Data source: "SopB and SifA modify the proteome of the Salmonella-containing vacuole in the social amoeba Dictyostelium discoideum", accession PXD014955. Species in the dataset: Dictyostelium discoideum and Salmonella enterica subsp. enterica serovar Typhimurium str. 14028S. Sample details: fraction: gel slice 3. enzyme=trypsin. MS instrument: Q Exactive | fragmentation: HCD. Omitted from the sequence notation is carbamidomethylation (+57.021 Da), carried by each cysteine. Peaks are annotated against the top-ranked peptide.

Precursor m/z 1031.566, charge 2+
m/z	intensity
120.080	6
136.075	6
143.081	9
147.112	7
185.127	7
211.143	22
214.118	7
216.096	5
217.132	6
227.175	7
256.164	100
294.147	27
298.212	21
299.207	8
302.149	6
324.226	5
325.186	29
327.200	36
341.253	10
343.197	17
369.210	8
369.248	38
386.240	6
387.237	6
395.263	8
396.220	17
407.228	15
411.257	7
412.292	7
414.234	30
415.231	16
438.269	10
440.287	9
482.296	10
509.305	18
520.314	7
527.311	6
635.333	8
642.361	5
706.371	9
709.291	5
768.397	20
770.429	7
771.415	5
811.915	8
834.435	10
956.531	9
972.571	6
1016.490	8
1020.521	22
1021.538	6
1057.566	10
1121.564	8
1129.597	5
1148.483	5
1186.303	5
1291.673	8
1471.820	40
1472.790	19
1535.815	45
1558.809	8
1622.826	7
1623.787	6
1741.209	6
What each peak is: 120.080: F immonium | 143.081: b2 | 147.112: y1 | 185.127: int(AL) | 227.175: int(LL) | 256.164: b3 | 294.147: y2 | 298.212: int(ALL) | 302.149: int(PFG) | 341.253: a4 | 369.210: int(LASP) | 369.248: b4 | 407.228: y3 | 412.292: a5 | 415.231: int(PFGL) | 440.287: b5 | 509.305: b6-H2O | 520.314: y4 | 527.311: b6 | 635.333: y5 | 706.371: y6 | 768.397: y14^2 | 811.915: y15^2 | 834.435: y7 | 956.531: y9-CH4SO | 1020.521: y9 | 1121.564: y10 | 1129.597: b12 | 1291.673: y12 | 1535.815: y14 | 1622.826: y15
Call: AALLASPFGLTSVQADLIM[Oxidation]K (almost certain, 99%)
PTMs: oxidation on M19; Matched intensity: 56%; From protein: Lysosome membrane protein 2-B (lmpB, Q9BKJ9); Residues: 277-296; Species: Dictyostelium discoideum; Measured neutral mass: 2061.117 Da; Residues the ladder does not order: P7-F8, G9-L10